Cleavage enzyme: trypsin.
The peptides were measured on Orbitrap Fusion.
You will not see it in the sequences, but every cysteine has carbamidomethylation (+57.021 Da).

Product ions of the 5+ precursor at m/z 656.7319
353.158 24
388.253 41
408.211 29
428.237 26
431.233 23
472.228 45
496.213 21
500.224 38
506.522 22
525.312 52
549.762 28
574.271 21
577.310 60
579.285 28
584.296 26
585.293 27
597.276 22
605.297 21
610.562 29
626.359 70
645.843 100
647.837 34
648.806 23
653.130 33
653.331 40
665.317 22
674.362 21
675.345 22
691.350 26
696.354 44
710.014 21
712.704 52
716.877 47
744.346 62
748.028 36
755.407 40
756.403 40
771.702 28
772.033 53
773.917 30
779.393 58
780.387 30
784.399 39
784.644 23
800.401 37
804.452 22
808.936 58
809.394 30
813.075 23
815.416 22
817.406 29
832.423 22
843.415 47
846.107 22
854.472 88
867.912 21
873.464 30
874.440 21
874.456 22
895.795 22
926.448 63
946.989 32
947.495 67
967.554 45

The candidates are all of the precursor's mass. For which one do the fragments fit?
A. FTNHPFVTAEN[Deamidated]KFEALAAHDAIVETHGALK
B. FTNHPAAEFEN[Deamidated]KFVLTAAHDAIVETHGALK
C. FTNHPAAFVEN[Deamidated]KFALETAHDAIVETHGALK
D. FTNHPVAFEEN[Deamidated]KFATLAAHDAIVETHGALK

Pick A, FTNHPFVTAEN[Deamidated]KFEALAAHDAIVETHGALK. b and y ions matched in the spectrum: 25 for A, 15 for B, 13 for C and 16 for D.

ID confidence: probable, 90%
Labelled peaks:
645.843,y12^2
854.472,y8
626.359,y6
947.495,y18^2 iso1
926.448,b8-H2O
744.346,b6
577.310,y11^2
808.936,y16^2
779.393,y22^3
772.033,b21^3 iso1
712.704,y20^3
525.312,y5
843.415,b7
716.877,y14^2
472.228,a4
967.554,y9
388.253,y4
653.331,parent-NH3^5
755.407,y7
500.224,b4
748.028,b20^3
653.130,parent-H2O^5
946.989,y18^2
873.464,y17^2
809.394,b22^3
771.702,b21^3
584.296,y27^5
353.158,TNH internal
813.075,y23^3
597.276,b5
846.107,y24^3
815.416,a7
674.362,y19^3
867.912,b15^2